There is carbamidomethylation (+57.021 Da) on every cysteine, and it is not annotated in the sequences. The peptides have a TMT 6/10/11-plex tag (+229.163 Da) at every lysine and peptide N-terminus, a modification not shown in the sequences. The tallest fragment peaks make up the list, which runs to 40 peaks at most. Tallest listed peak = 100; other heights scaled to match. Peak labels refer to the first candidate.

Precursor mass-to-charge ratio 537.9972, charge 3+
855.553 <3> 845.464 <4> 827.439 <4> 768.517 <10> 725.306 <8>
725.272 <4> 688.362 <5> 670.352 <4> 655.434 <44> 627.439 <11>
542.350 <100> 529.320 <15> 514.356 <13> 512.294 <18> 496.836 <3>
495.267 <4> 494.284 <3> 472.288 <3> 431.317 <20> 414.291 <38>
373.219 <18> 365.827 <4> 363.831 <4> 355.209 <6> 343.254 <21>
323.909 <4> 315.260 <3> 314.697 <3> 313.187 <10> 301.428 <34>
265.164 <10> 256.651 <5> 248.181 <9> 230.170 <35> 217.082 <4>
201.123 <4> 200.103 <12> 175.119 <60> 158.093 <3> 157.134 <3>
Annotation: 158.093: y(1)-NH3, 175.119: y(1), 200.103: int AQ, 201.123: int LS, 217.082: int SE, 230.170: intact tag, 256.651: y(4)-NH3++, 265.164: y(4)++, 313.187: int AQL, 314.697: y(5)++, 315.260: a(1), 343.254: b(1), 355.209: int PTR, 414.291: b(2), 512.294: y(4)-NH3, 514.356: a(3), 529.320: y(4), 542.350: b(3), 627.439: a(4), 655.434: b(4), 768.517: b(5), 827.439: y(7)-NH3, 855.553: b(6)
Best match: LAQLLSEVPTRR 0.99
Elemental formula: C68[13C]4H127N20[15N]O20
Theoretical neutral mass: 1610.9671 Da
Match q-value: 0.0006

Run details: Origin (species): Mus musculus. Conditions of this sample: run type: fraction series; material: hippocampus; time: 12 months of age; extract: RIPA-insoluble fraction (8 M urea, 2% SDS); tmt mix: wild type and N40K transgenic; fraction: 32. Proteolysis: trypsin. Instrument: Q Exactive HF (fragmentation by HCD).